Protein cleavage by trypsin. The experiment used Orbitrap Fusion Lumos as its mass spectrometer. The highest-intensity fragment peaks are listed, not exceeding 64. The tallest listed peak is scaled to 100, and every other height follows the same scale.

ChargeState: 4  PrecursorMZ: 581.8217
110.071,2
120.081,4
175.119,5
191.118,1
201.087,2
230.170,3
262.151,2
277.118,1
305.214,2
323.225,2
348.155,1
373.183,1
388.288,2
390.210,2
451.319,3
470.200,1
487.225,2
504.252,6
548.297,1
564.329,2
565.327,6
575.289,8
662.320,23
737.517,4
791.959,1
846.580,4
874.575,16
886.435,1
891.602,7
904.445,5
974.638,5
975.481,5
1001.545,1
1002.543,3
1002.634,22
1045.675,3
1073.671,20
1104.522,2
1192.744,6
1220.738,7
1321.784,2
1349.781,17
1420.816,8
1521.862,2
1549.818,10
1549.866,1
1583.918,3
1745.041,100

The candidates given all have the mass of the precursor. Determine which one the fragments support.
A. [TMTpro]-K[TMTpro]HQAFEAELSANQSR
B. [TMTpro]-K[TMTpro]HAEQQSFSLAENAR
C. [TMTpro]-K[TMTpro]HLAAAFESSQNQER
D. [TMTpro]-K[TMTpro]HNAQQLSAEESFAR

A
Series b and y, matched ions: 17 for A, 3 for B, 3 for C and 3 for D.

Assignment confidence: 0.99
Peak annotations: immonium H = 110.07 | immonium F = 120.08 | y1 = 175.12 | internal-EA = 201.09 | y2 = 262.15 | internal-FE = 277.12 | tag ion = 305.21 | internal-AFE = 348.16 | y3-NH3 = 373.18 | y3 = 390.21 | y4-NH3 = 487.23 | y4 = 504.25 | y5 = 575.29 | y6 = 662.32 | b1 = 737.52 | a2 = 846.58 | b2 = 874.58 | y8-H2O = 886.44 | y8 = 904.45 | a3 = 974.64 | y9 = 975.48 | b3 = 1002.63 | a4 = 1045.68 | b4 = 1073.67 | y10 = 1104.52 | a5 = 1192.74 | b5 = 1220.74 | a6 = 1321.78 | b6 = 1349.78 | b7 = 1420.82 | a8 = 1521.86 | b8 = 1549.87